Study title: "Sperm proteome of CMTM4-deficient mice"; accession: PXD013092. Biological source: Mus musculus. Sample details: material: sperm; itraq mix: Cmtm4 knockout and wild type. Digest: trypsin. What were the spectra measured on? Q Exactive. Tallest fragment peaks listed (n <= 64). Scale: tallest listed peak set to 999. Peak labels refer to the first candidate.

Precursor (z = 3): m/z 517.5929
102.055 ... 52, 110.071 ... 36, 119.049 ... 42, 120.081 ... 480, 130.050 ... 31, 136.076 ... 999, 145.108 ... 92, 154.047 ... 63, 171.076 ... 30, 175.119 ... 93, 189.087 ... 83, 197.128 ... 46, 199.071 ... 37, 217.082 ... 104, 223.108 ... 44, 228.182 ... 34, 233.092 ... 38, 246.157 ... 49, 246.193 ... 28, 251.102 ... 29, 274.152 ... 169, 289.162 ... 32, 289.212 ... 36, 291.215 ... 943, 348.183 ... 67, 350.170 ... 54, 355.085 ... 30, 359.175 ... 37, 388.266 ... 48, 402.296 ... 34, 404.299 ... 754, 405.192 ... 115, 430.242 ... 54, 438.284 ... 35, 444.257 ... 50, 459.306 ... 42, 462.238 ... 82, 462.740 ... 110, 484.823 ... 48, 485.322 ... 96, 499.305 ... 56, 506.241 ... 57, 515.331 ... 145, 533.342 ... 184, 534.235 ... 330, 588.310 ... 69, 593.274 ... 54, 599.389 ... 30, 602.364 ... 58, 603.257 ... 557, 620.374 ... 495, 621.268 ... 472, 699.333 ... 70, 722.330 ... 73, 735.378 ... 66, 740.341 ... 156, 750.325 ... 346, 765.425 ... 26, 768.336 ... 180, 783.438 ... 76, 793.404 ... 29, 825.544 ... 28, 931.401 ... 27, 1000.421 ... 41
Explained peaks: y1+ = 291.215, y2+ = 404.299, y3+ = 533.342, y4+ = 620.374, y5+ = 783.438, b1+ = 274.152, b2+ = 405.192, b3+ = 534.235, b4+ = 621.268, b5+ = 768.336, b6+ = 931.401, y3-H2O+ = 515.331, y4-H2O+ = 602.364, y5-H2O+ = 765.425, b4-H2O+ = 603.257, b5-H2O+ = 750.325, b7-H2O+ = 1000.421, a1+ = 246.157, a3+ = 506.241, a4+ = 593.274, a5+ = 740.341, internal ES-CO = 189.087, internal ES-H2O = 199.071, internal ES = 217.082, internal YS-CO = 223.108, internal YS-H2O = 233.092, internal YS = 251.102, imm(E) = 102.055, imm(F) = 120.081, imm(Y) = 136.076, intact tag = 145.108
Rank 1: [iTRAQ4plex]-EMESFYSELK[iTRAQ4plex]
Estimated confidence: 99%
PTMs: an iTRAQ 4-plex tag on the N-terminus and an iTRAQ 4-plex tag on K10
Molecular formula: C64[13C]6H107N13[15N]2O22S
Matched intensity: 81%
Cleavages seen: 9 of 9
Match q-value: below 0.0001
From protein: Tektin-2 (Tekt2, Q922G7)
Organism: Mus musculus
Precursor neutral mass: 1549.757 Da